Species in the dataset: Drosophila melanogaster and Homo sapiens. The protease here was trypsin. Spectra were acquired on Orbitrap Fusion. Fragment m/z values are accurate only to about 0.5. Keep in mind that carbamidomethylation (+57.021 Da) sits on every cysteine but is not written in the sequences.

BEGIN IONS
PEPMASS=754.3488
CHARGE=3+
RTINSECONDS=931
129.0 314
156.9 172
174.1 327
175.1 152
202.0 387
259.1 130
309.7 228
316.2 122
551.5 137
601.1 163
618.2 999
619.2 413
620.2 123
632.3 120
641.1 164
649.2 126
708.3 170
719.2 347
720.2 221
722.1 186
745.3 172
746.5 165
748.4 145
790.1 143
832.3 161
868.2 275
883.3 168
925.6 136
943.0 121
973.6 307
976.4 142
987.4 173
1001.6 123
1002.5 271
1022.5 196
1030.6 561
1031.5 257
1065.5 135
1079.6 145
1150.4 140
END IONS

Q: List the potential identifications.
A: NSGGPNGVYHQSSGSLTPTMNR - very strong

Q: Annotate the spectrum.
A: 174.1 -> a2 | 202.0 -> b2 | 259.1 -> b3 | 309.7 -> y5 2+ | 316.2 -> b4 | 618.2 -> y5 | 619.2 -> y5 M+1 | 708.3 -> y13 2+ | 719.2 -> y6 | 748.4 -> p-H2O 3+ | 790.1 -> y14 2+ | 832.3 -> y7 | 868.2 -> y16 2+ | 973.6 -> y18 2+ | 976.4 -> y9 | 987.4 -> b20 2+ | 1030.6 -> y20 2+ | 1150.4 -> y11

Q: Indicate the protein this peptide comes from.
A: Cleavage and polyadenylation specificity factor subunit 6 (Cpsf6, Q9VSH4, Drosophila melanogaster), residues 70 to 91.

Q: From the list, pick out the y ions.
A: y5, y6, y7, y9, y11, y13, y14, y16, y18 and y20.

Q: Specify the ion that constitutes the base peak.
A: m/z 618.2 is assigned as y5, that is, the last 5 residues (PTMNR), charge 1+.

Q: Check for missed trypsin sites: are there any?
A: None.